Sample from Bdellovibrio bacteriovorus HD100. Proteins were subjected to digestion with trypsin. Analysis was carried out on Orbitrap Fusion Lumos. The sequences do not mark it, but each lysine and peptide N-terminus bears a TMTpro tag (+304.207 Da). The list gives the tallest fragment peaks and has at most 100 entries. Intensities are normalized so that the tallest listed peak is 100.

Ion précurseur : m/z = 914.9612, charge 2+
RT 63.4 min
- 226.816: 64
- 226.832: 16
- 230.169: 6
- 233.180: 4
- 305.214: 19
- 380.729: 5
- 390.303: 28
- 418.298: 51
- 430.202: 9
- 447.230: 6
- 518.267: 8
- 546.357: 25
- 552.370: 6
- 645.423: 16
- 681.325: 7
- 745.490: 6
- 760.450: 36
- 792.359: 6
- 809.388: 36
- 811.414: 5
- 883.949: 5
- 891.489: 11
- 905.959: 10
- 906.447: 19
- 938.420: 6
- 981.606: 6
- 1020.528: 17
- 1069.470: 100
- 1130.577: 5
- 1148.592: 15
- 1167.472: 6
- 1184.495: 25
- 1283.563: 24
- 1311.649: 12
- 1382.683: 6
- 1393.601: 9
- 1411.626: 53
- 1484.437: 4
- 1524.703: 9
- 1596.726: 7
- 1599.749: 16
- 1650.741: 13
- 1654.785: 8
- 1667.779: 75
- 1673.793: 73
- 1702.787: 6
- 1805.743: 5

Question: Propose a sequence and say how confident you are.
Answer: IQVDMEQYANTGR
Chance of being right: 0.99

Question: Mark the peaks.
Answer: {"cleaved tag": 305.214, "a(1)": 390.303, "b(1)": 418.298, "y(4)-NH3": 430.202, "y(4)": 447.230, "y(5)": 518.267, "b(2)": 546.357, "b(3)": 645.423, "y(6)": 681.325, "b(4)": 760.450, "y(7)-NH3": 792.359, "y(7)": 809.388, "b(5)": 891.489, "prec-H2O++": 905.959, "prec-NH3++": 906.447, "y(8)": 938.420, "b(6)": 1020.528, "y(9)": 1069.470, "b(7)-H2O": 1130.577, "b(7)": 1148.592, "y(10)-NH3": 1167.472, "y(10)": 1184.495, "y(11)": 1283.563, "b(8)": 1311.649, "b(9)": 1382.683, "y(12)-H2O": 1393.601, "y(12)": 1411.626, "b(12)": 1654.785}

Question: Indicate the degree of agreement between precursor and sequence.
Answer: Taking 914.9628 as the calculated m/z, the error equals -1.7 ppm.

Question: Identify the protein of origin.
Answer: Peptidase C1A papain C-terminal domain-containing protein (Bd3247, Q6MIB8), residues 88 to 100.